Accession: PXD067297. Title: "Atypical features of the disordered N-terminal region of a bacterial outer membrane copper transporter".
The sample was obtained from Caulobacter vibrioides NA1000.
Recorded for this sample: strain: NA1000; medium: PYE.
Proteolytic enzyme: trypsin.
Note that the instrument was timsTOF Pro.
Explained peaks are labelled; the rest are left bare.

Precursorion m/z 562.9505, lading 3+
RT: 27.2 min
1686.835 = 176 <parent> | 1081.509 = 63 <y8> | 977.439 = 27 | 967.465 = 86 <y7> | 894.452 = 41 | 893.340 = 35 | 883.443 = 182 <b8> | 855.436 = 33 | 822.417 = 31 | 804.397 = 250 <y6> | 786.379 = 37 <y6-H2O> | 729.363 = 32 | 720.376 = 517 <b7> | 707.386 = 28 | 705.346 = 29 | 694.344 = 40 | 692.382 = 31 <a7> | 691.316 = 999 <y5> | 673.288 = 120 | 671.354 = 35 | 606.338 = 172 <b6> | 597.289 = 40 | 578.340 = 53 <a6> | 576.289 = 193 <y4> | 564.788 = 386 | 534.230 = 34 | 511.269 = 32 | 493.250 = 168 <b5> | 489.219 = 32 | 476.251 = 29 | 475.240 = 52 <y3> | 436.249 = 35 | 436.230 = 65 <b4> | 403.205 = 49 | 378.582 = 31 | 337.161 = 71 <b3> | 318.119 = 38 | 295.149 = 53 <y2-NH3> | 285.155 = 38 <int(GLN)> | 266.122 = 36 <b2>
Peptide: HQAVGLNYIDTYHR, probability 99%
Molecular formula: C75H111N23O22
Precursor error: +1.3 ppm
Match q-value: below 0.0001
Protein match: Quinone oxidoreductase (qor, A0A0H3CEK4)
Species: Caulobacter vibrioides
Measured neutral mass: 1685.830 Da
Residues the ladder does not order: H1-Q2, Y12-R14